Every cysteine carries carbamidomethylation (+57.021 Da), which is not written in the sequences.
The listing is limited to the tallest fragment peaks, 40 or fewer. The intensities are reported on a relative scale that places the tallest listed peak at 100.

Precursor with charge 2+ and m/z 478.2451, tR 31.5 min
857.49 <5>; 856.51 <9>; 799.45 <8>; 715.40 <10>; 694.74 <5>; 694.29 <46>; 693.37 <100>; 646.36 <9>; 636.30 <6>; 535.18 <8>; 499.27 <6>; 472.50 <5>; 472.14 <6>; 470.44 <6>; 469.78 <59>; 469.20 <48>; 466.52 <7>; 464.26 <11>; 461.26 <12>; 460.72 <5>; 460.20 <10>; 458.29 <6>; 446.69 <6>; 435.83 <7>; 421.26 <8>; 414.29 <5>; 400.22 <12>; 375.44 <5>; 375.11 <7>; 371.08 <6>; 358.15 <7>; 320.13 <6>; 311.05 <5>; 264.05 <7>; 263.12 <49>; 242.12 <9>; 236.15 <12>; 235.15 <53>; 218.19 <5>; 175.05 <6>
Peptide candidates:
1) VYGTAPYGK	99%
Modifications: none | Precursor mass error: -5.7 ppm | Matched intensity: 56% | Bonds covered: 5 of 8 | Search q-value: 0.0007
Assigned peaks: 693.37 is y7; 235.15 is a2; 263.12 is b2; 469.20 is precursor-H2O 2+; 694.29 is y7 iso1; 464.26 is y4; 856.51 is y8; 421.26 is b4; 320.13 is b3; 636.30 is y6; 857.49 is y8 iso1

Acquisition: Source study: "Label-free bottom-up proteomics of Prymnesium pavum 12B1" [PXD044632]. The sample derives from Prymnesium parvum. Lyophilized cells lysed in urea/SDS buffer, sonicated, reduced (DTT), alkylated (IAA), trypsin digested; nanoLC C18 (150 mm) 183-min gradient, Orbitrap Fusion positive mode, data-dependent HCD with ion-trap MS2. Sample details: strain: 12B1; material: lyophilized cell pellet; extract: tryptic peptides (urea/SDS lysate). The proteins underwent trypsin digestion. Acquisition details: instrument Orbitrap Fusion, fragmentation CID. Fragment tolerance: 0.5 m/z.